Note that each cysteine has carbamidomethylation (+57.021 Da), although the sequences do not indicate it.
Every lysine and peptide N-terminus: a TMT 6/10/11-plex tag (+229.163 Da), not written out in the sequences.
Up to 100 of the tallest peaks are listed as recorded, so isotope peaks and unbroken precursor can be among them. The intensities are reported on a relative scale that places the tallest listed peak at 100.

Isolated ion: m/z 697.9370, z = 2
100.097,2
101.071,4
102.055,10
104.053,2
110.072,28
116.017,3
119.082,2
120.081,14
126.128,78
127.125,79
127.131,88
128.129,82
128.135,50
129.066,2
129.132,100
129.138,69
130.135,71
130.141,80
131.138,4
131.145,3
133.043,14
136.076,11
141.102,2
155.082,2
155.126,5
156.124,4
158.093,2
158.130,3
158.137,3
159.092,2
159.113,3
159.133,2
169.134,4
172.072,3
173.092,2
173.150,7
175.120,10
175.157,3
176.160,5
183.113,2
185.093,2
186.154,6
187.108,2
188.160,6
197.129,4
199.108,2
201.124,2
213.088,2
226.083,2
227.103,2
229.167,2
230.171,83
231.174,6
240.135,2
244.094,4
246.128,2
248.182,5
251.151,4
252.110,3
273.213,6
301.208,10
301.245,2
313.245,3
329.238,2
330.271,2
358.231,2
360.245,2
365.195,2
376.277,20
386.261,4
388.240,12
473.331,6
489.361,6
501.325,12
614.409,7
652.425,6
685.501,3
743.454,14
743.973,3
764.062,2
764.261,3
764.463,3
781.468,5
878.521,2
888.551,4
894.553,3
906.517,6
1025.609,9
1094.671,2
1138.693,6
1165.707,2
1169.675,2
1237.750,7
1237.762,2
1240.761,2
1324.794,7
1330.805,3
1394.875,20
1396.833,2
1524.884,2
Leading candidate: ASLIEYIK - 99%
Calculated mass: 1393.8586 Da | Error: +0.6 ppm | Bonds covered: 7 of 7 | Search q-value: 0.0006 | Source protein: Carboxypeptidase M (CPM, P14384) | Location: 302-309
Matched peaks:
Imm-E: 102.06
reporter: 126.13
reporter: 127.13
reporter: 127.13
reporter: 128.13
reporter: 128.14
reporter: 129.13
reporter: 129.14
reporter: 130.14
reporter: 130.14
reporter: 131.14
reporter: 131.15
Imm-Y: 136.08
tag ion: 230.17
tag ion M+1: 231.17
a1: 273.21
b1: 301.21
a2: 360.25
y1: 376.28
b2: 388.24
a3: 473.33
y2: 489.36
b3: 501.33
b4: 614.41
y3: 652.43
b5: 743.45
y4: 781.47
a6: 878.52
y5: 894.55
b6: 906.52
y7: 1094.67
p: 1394.88

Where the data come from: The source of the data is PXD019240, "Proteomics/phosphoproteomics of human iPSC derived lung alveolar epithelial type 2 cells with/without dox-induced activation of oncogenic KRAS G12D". Derived from Homo sapiens. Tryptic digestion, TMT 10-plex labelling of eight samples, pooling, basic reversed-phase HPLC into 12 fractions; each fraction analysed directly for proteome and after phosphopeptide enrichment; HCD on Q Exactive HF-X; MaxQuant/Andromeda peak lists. Peptides were generated by digestion with trypsin. Instrument = Q Exactive HF-X. Charge deconvolution was applied to those fragments whose charge was readable.